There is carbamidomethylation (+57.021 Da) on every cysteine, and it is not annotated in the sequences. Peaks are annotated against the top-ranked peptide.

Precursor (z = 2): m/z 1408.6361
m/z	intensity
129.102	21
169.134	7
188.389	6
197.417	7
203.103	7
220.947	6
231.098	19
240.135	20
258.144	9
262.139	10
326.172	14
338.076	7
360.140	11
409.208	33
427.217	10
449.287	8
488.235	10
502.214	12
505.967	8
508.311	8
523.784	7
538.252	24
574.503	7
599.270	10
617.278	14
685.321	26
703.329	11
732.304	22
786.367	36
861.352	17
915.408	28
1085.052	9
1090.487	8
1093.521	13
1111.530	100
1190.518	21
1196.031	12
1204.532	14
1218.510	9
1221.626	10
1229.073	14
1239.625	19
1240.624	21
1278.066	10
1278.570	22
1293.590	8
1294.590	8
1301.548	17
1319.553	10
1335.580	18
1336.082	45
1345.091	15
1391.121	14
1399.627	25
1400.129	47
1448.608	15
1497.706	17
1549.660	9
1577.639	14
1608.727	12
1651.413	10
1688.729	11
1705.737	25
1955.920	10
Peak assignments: [(262.14, "y2 +DK"), (409.21, "y3 +F"), (538.25, "y4 +E"), (685.32, "y5 +F"), (786.37, "y6 +T"), (915.41, "y7 +E"), (1111.53, "y9 +PV"), (1239.63, "y10 +K"), (1497.71, "y12 +EE"), (1955.92, "y16"), (1229.07, "y20^2+"), (1293.59, "y21^2+ +E"), (231.10, "b2 +TE"), (360.14, "b3 +E"), (488.24, "b4 +K"), (617.28, "b5 +E"), (732.30, "b6 +D"), (861.35, "b7 +E"), (1190.52, "b10 +SNK"), (1319.55, "b11 +E"), (1448.61, "b12 +E"), (1577.64, "b13 +E"), (1705.74, "b14 +K"), (1204.53, "b20^2+"), (1278.07, "b21^2+ +F"), (1335.58, "b22^2+ +D"), (129.10, "y1-H2O"), (1093.52, "y9-H2O"), (1608.73, "y13-H2O"), (599.27, "b5-H2O"), (1301.55, "b11-H2O"), (1196.03, "b20-NH3^2+"), (203.10, "a2"), (1399.63, "prec-H2O^2+"), (1400.13, "prec-NH3^2+"), (240.14, "int EK-H2O"), (258.14, "int EK"), (326.17, "int PVE"), (427.22, "int PVET"), (502.21, "int EKED"), (703.33, "int PVETFE"), (1240.62, "y10 13C"), (1278.57, "b21^2+ 13C"), (1336.08, "b22^2+ 13C")]
Proposed peptides:
#1 TEEKEDESNKEEEKPVETFEFDK (prob. 0.99)
Mass error: +0.6 ppm; Share of listed intensity explained: 83%; Backbone bonds with an ion: 18 of 22; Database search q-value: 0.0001; Residues the ladder does not order: T1-E2, S8-K10, P15-V16

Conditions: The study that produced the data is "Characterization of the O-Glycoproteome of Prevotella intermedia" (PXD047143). The sample was prepared from Prevotella intermedia ATCC 25611 = DSM 20706. Enzyme: trypsin. Mass spectrometer: Orbitrap Fusion Lumos.